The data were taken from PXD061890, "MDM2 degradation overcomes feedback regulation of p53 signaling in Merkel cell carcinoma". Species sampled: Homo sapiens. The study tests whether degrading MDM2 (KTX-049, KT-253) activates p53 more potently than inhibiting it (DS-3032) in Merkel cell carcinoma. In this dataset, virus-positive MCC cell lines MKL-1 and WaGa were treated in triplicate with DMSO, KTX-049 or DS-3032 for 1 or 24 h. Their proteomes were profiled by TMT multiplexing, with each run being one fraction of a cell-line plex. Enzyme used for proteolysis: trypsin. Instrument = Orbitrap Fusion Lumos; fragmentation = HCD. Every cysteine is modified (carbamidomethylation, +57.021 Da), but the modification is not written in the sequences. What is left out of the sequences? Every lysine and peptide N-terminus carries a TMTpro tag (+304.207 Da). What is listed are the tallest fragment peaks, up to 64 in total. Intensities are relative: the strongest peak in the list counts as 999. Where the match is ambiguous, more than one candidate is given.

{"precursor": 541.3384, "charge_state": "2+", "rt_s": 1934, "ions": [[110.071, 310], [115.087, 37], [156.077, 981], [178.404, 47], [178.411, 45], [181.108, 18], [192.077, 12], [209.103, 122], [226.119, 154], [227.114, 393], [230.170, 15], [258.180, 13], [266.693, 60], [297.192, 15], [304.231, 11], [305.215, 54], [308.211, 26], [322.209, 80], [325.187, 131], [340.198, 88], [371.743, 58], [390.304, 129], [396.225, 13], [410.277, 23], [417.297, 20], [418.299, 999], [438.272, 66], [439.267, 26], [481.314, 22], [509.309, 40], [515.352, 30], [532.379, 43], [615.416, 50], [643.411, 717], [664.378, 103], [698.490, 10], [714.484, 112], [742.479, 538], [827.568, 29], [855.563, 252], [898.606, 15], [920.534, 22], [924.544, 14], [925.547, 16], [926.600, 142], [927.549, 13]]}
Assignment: LPQVLAH (confidence 99%)
Mods: only the fixed ones
Molecular formula: C44[13C]7H85N11[15N]2O12
Error: +0.6 ppm
Share of listed intensity explained: 90%
Backbone bonds with an ion: 6 of 6
From protein: Queuosine 5'-phosphate N-glycosylase/hydrolase (QNG1, Q5T6V5)
Location: 242-248
Taxon: Homo sapiens
Neutral mass: 1080.662 Da
Peptide ends: one end was not made by the enzyme
Fragment ions: 418.299 -> b1, 156.077 -> y1, 643.411 -> b3, 742.479 -> b4, 227.114 -> y2, 110.071 -> imm(H), 855.563 -> b5, 226.119 -> internal PQ, 926.600 -> b6, 325.187 -> internal PQV, 390.304 -> a1, 209.103 -> y2-H2O, 714.484 -> a4, 664.378 -> y6, 340.198 -> y3, 438.272 -> internal PQVL, 305.215 -> intact tag, 615.416 -> a3, 509.309 -> internal PQVLA, 515.352 -> b2, 827.568 -> a5, 439.267 -> y4, 898.606 -> a6